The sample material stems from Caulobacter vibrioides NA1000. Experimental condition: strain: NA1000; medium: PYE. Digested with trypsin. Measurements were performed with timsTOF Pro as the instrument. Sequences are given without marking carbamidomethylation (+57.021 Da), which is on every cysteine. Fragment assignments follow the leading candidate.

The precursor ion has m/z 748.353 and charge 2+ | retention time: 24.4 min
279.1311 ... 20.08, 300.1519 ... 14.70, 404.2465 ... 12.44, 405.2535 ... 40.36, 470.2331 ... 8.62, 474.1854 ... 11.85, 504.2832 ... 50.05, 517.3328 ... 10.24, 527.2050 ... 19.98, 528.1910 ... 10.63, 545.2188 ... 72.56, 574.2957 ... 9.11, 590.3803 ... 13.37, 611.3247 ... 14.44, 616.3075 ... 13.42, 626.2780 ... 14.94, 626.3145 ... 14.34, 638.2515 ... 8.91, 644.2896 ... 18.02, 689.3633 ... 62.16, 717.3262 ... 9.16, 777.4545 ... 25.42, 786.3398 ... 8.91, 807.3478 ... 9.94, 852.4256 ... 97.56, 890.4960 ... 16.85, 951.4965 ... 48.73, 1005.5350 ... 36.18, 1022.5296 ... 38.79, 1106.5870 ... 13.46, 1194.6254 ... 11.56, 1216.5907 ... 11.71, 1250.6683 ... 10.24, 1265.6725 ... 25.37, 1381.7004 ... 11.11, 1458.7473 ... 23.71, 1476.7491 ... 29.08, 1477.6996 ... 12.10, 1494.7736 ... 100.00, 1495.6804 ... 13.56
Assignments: 279.1311 (y2) | 504.2832 (y4) | 689.3633 (y6) | 852.4256 (y7) | 951.4965 (y8) | 1022.5296 (y9) | 626.3145 (y11++) | 474.1854 (b4) | 545.2188 (b5) | 644.2896 (b6) | 807.3478 (b7) | 527.2050 (b5-H2O) | 528.1910 (b5-NH3) | 626.2780 (b6-H2O)
ID: DETQAVYGQPKPY (0.99)
Molecular formula: C67H98N16O23 | Calculated monoisotopic mass: 1494.6991 Da | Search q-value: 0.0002 | Protein's organism: Caulobacter vibrioides | Cleavage: one end was not made by the enzyme | Order not shown by the fragments: D1-E2, T3-Q4, G8-Q9, P10-K11, P12-Y13